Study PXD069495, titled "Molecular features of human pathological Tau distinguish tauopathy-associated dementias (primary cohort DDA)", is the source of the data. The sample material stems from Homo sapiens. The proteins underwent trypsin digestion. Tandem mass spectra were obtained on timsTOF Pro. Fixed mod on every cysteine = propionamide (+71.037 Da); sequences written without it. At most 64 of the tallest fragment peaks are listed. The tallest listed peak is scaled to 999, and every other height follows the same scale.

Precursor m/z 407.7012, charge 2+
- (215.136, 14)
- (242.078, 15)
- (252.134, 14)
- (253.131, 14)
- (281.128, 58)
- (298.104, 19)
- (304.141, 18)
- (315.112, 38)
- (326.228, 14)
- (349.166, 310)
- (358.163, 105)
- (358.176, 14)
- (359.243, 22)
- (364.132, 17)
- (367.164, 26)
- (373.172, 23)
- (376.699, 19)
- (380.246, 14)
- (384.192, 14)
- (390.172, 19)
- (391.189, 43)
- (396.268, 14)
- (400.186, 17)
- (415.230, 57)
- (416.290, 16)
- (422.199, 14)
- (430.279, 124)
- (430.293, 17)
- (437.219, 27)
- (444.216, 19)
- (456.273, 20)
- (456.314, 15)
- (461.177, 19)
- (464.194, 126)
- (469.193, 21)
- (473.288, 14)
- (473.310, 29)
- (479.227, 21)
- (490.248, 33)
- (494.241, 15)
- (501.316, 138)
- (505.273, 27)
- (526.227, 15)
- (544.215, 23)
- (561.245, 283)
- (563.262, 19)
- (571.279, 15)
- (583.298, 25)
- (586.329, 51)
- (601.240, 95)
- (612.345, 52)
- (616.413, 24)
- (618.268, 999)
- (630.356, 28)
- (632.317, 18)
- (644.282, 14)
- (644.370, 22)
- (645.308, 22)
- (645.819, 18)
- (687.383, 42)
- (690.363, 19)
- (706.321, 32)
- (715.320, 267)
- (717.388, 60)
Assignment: VPGPDCR, probability 0.99
Chemical formula: C33H55N11O11S
Monoisotopic mass: 813.3803 Da
Mass error: +9.2 ppm
Backbone bonds with an ion: 5 of 6
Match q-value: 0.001
From protein: Fascin (FSCN1, Q16658)
Termini: one end was not made by the enzyme
Residues the ladder does not order: C6-R7
Matched peaks:
- y2 +CR, 349.166
- y3 +D, 464.194
- y4 +P, 561.245
- y4²⁺, 281.128
- y5 +G, 618.268
- y6 +P, 715.320
- y6²⁺, 358.163
- y4-NH3, 544.215
- y5-NH3, 601.240
- int(PGP), 252.134
- int(PGPD), 367.164